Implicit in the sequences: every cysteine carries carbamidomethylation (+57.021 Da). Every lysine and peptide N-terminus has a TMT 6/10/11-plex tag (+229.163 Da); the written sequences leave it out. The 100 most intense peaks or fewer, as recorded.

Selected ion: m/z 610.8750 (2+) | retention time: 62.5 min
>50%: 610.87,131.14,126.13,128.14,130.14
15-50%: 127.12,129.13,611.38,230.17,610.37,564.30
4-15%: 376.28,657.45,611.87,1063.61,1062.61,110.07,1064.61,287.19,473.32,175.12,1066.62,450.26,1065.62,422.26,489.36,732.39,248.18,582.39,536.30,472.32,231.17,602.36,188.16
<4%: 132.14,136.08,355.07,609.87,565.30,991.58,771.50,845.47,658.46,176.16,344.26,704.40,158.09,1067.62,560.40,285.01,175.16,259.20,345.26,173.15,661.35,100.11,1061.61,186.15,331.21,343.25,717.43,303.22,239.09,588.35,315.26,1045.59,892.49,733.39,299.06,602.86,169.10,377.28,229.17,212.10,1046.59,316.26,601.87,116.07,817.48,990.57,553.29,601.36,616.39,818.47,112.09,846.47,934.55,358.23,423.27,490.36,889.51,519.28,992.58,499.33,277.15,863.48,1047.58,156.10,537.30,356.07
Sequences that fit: {"GYNPALK": "near certain"}
Chemical formula: C51[13C]8H95N11[15N]2O14 | Calculated mass: 1219.7331 Da | Share of listed intensity explained: 74% | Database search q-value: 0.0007 | Cleavage: one end was not made by the enzyme | Stretches of unproven order: none
Peak assignments:
* 126.13 = reporter ion
* 127.12 = reporter ion
* 128.14 = reporter ion
* 129.13 = reporter ion
* 130.14 = reporter ion
* 131.14 = reporter ion
* 132.14 = reporter ion isotope
* 136.08 = imm Y
* 230.17 = intact tag
* 231.17 = intact tag isotope
* 259.20 = a1
* 287.19 = b1
* 376.28 = y1
* 377.28 = y1 isotope
* 422.26 = a2
* 423.27 = a2 isotope
* 450.26 = b2
* 489.36 = y2
* 490.36 = y2 isotope
* 536.30 = a3
* 537.30 = a3 isotope
* 560.40 = y3
* 564.30 = b3
* 565.30 = b3 isotope
* 601.87 = precursor-H2O 2+
* 602.36 = precursor-NH3 2+
* 602.86 = precursor-NH3 2+ isotope
* 610.87 = precursor 2+
* 611.38 = precursor 2+ isotope
* 657.45 = y4
* 658.46 = y4 isotope
* 661.35 = b4
* 704.40 = a5
* 732.39 = b5
* 733.39 = b5 isotope
* 771.50 = y5
* 817.48 = a6
* 845.47 = b6
* 846.47 = b6 isotope

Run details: Organism: Bos taurus. Naturally occurring bovine mastitis was studied by quantifying milk and serum proteome changes in healthy cows, cows with subclinical mastitis and cows with clinical mastitis. Samples from individual cows were TMT sixplex labelled together with a pooled internal standard and analysed by shotgun LC-MS/MS; these runs are the serum sets. Experimental condition: material: serum. Cleavage enzyme: trypsin. Tandem mass spectra were obtained on Q Exactive.